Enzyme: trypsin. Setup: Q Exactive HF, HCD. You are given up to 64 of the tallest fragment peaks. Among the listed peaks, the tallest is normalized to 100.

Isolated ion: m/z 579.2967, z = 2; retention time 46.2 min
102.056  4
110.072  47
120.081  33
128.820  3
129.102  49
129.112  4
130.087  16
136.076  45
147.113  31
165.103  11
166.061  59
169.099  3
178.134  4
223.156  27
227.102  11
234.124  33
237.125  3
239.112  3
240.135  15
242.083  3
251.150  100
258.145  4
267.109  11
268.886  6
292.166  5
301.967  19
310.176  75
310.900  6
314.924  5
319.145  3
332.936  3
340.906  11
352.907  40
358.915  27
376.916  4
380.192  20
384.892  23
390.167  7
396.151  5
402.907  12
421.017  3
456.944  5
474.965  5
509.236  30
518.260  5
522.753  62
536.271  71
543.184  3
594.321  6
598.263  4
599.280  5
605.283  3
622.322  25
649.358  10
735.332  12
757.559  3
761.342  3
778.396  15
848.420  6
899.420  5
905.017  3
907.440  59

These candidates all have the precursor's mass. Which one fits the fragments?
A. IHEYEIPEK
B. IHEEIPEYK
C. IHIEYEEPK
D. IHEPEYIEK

B - IHEEIPEYK. For the b and y ions, the match counts are 6 for A, 12 for B, 4 for C and 6 for D.

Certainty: firm, 99%
Peak annotations: imm E 102.056 | imm H 110.072 | y1-H2O 129.102 | y1-NH3 130.087 | imm Y 136.076 | y1 147.113 | a2 223.156 | int PE 227.102 | int HE-CO 239.112 | b2 251.150 | int HE 267.109 | y2-H2O 292.166 | y2 310.176 | b3 380.192 | int PEY 390.167 | int HEE 396.151 | b4 509.236 | y4-H2O 518.260 | y8 2+ 522.753 | y4 536.271 | a5 594.321 | b5 622.322 | y5 649.358 | y6 778.396 | b7 848.420 | y7 907.440